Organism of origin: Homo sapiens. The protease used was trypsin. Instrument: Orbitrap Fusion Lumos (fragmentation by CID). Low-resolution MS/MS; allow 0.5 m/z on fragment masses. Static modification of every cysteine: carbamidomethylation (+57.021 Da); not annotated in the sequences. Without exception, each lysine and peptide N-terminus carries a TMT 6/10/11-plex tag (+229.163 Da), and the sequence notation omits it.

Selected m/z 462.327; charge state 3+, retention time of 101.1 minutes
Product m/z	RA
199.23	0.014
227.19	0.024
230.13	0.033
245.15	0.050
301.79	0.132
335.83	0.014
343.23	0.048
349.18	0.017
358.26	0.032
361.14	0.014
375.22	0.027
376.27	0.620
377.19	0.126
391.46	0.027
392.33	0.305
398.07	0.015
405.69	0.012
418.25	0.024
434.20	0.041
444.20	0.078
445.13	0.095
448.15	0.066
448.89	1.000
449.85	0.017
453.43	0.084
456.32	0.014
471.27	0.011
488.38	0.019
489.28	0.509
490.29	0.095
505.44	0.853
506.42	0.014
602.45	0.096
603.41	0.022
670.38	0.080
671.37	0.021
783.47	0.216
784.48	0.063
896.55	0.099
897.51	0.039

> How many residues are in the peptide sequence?
The peptide is 8 residues long.

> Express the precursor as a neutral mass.
Evaluating 3 × (m/z − 1.00728) gives 1383.959 Da.

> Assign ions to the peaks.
{"376.27": "y1", "489.28": "y2", "245.15": "y2(2+)", "602.45": "y3", "301.79": "y3(2+)", "343.23": "b1", "670.38": "b4", "783.47": "b5", "392.33": "b5(2+)", "896.55": "b6", "448.89": "b6(2+)", "505.44": "b7(2+)", "377.19": "y1 13C", "490.29": "y2 13C", "603.41": "y3 13C", "671.37": "b4 13C", "784.48": "b5 13C", "897.51": "b6 13C"}

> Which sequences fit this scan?
#1 IVEVLLIK | 0.85
#2 LVVELLIK | 0.15
More than one peptide fits the precursor and some of the fragments.

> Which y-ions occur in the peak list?
y1, y2 and y3.

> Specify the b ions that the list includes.
b1, b4, b5, b6 and b7.

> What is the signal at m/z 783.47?
m/z 783.47 is assigned as b5, that is, the first 5 residues (IVEVL), charge 1+.